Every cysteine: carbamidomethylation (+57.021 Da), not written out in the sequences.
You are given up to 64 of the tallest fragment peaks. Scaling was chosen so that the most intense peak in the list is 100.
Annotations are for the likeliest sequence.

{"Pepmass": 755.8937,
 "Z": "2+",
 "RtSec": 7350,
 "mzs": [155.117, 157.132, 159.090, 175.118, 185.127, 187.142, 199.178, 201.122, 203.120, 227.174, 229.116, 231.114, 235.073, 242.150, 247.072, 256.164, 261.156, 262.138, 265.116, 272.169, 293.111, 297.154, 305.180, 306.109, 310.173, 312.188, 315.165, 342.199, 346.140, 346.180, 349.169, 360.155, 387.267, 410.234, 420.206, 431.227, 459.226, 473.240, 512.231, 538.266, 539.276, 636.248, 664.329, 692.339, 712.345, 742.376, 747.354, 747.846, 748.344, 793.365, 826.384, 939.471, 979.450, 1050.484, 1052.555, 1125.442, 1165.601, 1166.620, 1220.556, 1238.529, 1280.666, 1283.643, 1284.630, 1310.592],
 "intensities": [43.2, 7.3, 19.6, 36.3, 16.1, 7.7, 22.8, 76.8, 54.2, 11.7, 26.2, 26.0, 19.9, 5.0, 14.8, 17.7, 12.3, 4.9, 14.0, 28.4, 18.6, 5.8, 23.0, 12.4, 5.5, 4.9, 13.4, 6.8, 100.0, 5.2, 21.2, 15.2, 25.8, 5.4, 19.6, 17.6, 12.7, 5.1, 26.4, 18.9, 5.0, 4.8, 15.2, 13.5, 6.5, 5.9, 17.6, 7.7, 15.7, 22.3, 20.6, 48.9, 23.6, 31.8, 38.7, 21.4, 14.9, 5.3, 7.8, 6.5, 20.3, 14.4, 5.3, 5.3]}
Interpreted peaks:
262.138: y2+ +DK
349.169: y3+ +S
512.231: y4+ +Y
712.345: y6+ +SL
826.384: y7+ +N
939.471: y8+ +I
1052.555: y9+ +I
1280.666: y11+ +DI
231.114: b2+ +VM
346.140: b3+ +D
459.226: b4+ +I
203.120: a2+
431.227: a4+
297.154: INS-H2O internal
315.165: INS internal
342.199: DII internal
360.155: MDI internal
473.240: MDII internal
Possible peptides:
1. VMDIIINSLYSDK, very high
Mods: none
Theoretical neutral mass: 1509.7749 Da
Precursor mass error: -1.3 ppm
Intensity explained: 37%
Bonds covered: 9 of 12

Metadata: Protease for the digest: trypsin. The measurements were made on Q Exactive.